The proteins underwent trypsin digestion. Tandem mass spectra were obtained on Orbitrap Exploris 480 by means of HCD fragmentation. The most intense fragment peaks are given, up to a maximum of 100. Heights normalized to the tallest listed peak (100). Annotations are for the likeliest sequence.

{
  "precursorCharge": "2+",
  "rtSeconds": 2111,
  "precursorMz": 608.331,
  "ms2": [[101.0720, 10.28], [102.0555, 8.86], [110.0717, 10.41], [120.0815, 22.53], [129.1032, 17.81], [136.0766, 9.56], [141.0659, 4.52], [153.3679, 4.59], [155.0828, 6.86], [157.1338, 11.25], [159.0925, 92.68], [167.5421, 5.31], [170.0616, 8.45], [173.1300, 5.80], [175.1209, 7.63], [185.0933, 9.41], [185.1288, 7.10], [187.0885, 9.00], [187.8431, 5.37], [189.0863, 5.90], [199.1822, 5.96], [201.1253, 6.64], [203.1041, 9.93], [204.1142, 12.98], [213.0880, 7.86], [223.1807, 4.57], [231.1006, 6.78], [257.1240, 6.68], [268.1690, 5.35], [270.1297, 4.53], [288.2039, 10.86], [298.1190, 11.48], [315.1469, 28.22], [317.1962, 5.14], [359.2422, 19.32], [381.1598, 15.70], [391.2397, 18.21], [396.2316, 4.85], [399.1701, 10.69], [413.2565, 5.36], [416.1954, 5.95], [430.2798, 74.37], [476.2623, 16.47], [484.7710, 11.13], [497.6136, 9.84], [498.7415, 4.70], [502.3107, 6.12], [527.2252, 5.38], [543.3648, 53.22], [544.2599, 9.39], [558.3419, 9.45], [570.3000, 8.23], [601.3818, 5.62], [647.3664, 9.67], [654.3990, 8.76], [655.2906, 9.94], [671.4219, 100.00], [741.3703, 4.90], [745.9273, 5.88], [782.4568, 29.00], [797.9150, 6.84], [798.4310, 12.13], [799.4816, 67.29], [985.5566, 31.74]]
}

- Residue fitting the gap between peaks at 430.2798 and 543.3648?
  The gap amounts to 113.0850; the matching residue is leucine or isoleucine (L/I) at residue mass 113.0841.

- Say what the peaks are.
  101.0720 imm. Q, 102.0555 a(1), 157.1338 IA-CO internal, 159.0925 imm. W, 185.1288 IA internal, 203.1041 a(2), 213.0880 b(2)-H2O, 231.1006 b(2), 257.1240 QQ internal, 288.2039 y(2), 315.1469 WQ internal, 359.2422 y(3), 399.1701 b(3)-H2O, 413.2565 y(4)-NH3, 416.1954 TWQ internal, 430.2798 y(4), 484.7710 y(8)-NH3 2+, 527.2252 b(4)-H2O, 543.3648 y(5), 654.3990 y(6)-NH3, 655.2906 b(5)-H2O, 671.4219 y(6), 782.4568 y(7)-NH3, 799.4816 y(7), 985.5566 y(8)

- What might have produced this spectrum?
  ETWQQIAARI
How sure: 99%

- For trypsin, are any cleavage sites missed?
  1; cleavage was missed after R9.